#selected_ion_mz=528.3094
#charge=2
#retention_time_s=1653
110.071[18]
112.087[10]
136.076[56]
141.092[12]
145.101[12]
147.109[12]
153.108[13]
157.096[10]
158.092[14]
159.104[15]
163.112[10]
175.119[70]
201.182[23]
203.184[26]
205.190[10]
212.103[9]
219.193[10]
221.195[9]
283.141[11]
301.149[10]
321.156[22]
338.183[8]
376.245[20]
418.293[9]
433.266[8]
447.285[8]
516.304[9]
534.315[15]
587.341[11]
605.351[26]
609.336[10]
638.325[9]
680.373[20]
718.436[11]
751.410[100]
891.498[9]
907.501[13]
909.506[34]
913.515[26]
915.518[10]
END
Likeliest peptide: (+304.21)-AASAIYR (99%)
Modifications: an iTRAQ 8-plex tag on the N-terminus
Elemental formula: C40[13C]7H78N13[15N]O13
Calculated mass: 1054.6078 Da
Explained intensity: 42%
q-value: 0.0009
Neutral mass: 1054.604 Da
Order taken from the database: none
Peaks accounted for: 112.087 -> imm R-NH3, 136.076 -> imm Y, 158.092 -> y1-NH3, 175.119 -> y1, 321.156 -> y2-NH3, 338.183 -> y2, 376.245 -> b1, 447.285 -> b2, 516.304 -> b3-H2O, 534.315 -> b3, 587.341 -> b4-H2O, 605.351 -> b4, 609.336 -> y5, 680.373 -> y6, 718.436 -> b5

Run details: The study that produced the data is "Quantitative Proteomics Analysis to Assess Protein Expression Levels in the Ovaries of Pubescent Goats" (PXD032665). Sample organism: Capra hircus. The sample: strain: Anhui white goat; material: ovary; itraq mix: prepubertal and pubertal ovaries. The sample was digested using trypsin. These spectra were measured on Q Exactive HF.